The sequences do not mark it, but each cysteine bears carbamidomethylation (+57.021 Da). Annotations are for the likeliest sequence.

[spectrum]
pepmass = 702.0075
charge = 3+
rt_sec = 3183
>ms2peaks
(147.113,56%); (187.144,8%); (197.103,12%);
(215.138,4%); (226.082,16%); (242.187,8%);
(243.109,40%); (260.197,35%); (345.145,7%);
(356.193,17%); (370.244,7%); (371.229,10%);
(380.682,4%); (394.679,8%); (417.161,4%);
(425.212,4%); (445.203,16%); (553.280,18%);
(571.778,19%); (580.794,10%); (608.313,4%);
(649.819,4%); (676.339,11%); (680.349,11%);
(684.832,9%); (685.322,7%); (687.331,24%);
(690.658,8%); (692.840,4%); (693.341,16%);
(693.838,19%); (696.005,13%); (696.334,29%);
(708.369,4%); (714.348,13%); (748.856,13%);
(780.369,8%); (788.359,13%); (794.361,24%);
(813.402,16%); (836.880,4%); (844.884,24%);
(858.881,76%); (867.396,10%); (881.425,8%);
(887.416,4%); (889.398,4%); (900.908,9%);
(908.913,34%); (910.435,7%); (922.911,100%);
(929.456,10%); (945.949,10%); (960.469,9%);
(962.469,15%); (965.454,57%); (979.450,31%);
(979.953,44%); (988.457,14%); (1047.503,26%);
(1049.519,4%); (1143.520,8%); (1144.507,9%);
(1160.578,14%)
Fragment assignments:
147.113 y1
197.103 b2-NH3
242.187 y2-H2O
260.197 y2
345.145 b5++
370.244 y3-H2O
371.229 y3-NH3
394.679 b6++
445.203 b7++
571.778 b9++
608.313 y10++
696.005 prec-H2O+++
696.334 prec-NH3+++
708.369 y12++
714.348 b12++
794.361 b13++
858.881 b14++
881.425 y14++
889.398 b7
922.911 b15++
945.949 y15++
962.469 y8
979.450 b16++
979.953 b16++ iso1
ID: GREWCVTPRPTSCEQLK
Est. probability: 0.99
Close rivals: none close
Calculated monoisotopic mass: 2102.9990 Da; Backbone bonds with an ion: 11 of 16; Protein: Kazal-like domain-containing protein (NEMVEDRAFT_v1g205537, A7S1Y8)

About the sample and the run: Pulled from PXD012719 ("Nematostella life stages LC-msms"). Sample source (organism): Nematostella vectensis. Digestion protease: trypsin. Instrument: Q Exactive, HCD.